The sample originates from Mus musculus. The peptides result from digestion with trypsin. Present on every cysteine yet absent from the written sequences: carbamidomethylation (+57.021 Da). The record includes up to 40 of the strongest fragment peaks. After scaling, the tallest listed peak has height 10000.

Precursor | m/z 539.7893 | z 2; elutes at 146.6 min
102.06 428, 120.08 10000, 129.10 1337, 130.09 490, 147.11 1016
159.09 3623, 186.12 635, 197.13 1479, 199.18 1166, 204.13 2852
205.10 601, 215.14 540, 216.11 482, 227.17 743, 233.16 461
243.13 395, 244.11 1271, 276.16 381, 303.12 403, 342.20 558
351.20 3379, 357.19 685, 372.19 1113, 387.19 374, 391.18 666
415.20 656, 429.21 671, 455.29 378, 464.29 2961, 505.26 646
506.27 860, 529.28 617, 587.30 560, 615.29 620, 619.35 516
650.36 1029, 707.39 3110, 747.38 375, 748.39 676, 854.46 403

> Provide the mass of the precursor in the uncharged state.
1077.564 Da, calculated as (m/z − 1.00728) × 2.

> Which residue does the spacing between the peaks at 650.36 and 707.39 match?
The gap equals 57.03 and corresponds to glycine (G), which has a residue mass of 57.02.

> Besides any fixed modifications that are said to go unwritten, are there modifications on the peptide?
Yes, this peptide has cyclisation to pyroglutamate on the N-terminus.

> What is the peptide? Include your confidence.
[Gln->pyro-Glu]-QLFGWLFGK
Probability: 99%

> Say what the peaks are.
120.08	imm(F)
159.09	imm(W)
351.20	y3
707.39	y6
464.29	y4
204.13	y2
197.13	a2
129.10	y1-H2O
244.11	int. GW
372.19	b3
650.36	y5
147.11	y1
357.19	int. GWL
429.21	b4
391.18	int. FGW
186.12	y2-H2O
615.29	b5
205.10	int. FG
587.30	a5
130.09	y1-NH3
216.11	int. GW-CO
854.46	y7

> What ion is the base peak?
m/z 120.08 = imm(F); the immonium ion of phenylalanine.

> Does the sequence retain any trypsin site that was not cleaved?
No site was missed.

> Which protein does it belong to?
Protein C-mannosyl-transferase DPY19L1 (Dpy19l1, A6X919), residues 561 to 569.

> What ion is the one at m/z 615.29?
What appears at m/z 615.29 is b5, namely the first 5 residues (QLFGW), charge 1+.